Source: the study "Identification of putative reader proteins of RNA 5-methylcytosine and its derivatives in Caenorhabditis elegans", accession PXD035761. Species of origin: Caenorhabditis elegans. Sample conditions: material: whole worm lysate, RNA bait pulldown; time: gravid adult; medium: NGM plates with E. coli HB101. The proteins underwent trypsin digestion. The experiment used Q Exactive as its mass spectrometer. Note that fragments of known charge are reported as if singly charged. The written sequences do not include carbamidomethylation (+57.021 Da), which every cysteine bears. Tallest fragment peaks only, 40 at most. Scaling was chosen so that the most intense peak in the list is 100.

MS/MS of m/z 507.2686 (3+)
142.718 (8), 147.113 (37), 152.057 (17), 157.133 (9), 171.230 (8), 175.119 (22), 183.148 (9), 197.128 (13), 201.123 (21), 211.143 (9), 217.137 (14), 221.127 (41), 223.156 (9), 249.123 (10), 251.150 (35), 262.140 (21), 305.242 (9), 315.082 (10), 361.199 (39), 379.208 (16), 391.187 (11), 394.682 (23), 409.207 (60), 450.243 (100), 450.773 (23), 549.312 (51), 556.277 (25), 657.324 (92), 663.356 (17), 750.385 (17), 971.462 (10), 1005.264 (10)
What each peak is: y1 +K at 147.113, y2 +D at 262.140, y3 +F at 409.207, y4 +F at 556.277, y5 +T at 657.324, b2 +HL at 251.150, b3 +Q at 379.208, b4 +A at 450.243, b5 +V at 549.312, b6 +N at 663.356, b7 +S at 750.385, b3-H2O at 361.199, a2 at 223.156, internal SI at 201.123, internal TF-CO at 221.127, internal TF at 249.123
Sequences that fit:
* HLQAVNSITFFDK: 99%
Modifications: none | Elemental formula: C70H106N18O20 | Calculated mass: 1518.7831 Da | Precursor error: +0.6 ppm | Bonds covered: 11 of 12 | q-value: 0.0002 | From protein: Pre-mRNA-processing factor 17 (prp-17, O44729) | Taxon: Caenorhabditis elegans | Observed mass: 1518.784 Da | Stretches of unproven order: H1-L2